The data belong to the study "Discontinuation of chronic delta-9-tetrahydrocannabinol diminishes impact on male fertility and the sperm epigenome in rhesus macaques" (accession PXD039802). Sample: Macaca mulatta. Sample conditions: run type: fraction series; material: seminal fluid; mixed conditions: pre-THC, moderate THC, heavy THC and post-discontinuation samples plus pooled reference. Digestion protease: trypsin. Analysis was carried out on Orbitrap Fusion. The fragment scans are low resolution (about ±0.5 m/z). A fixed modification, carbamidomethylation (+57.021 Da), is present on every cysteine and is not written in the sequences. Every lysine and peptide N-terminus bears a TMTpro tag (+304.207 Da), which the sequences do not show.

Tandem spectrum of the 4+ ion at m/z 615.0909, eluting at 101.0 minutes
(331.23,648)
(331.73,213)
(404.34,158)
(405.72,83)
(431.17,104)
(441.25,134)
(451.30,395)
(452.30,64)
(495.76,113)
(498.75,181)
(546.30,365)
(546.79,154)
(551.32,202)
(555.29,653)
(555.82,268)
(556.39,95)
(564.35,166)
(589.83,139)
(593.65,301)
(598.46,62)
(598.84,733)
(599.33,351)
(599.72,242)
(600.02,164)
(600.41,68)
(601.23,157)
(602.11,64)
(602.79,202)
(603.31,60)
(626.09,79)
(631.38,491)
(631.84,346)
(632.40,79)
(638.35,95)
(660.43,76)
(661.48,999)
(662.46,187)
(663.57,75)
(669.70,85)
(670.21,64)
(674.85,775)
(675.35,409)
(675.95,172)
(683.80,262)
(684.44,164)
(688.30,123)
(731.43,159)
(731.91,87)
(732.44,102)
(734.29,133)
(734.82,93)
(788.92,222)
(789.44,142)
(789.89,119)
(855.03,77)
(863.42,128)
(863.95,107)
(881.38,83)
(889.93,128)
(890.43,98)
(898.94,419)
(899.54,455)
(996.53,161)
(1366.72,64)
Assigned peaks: y1 +K (451.30), y2 +L (564.35), y3 +P (661.48), y3(2+) (331.23), y5(2+) +EA (431.17), y6(2+) +E (495.76), y8(2+) +IT (602.79), y9(2+) +G (631.38), y10(2+) +S (674.85), y11(2+) +L (731.43), y12(2+) +D (788.92), b1 +V (404.34), b2 +F (551.32), b3 +S (638.35), b6 +N[Deamidated]GA (881.38), b7 +D (996.53), b8(2+) +L (555.29), b9(2+) +S (598.84), b11 +GI (1366.72), b11(2+) (683.80), b12(2+) +T (734.29), b15(2+) +EEA (898.94), b9-H2O(2+) (589.83), b15-H2O(2+) (889.93), y2-H2O or y7(2+) (546.30), b14(2+) or b6-H2O (863.42), y1 13C (452.30), y3 13C (662.46)
Leading candidate: VFSN[Deamidated]GADLSGITEEAPLK (prob. 0.95)
PTMs: deamidation on N4
Monoisotopic mass: 2456.3296 Da
Mass error: +2.0 ppm
Bonds covered: 14 of 17
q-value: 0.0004
Neutral mass: 2456.334 Da
Residues the ladder does not order: N4-A6, E14-A15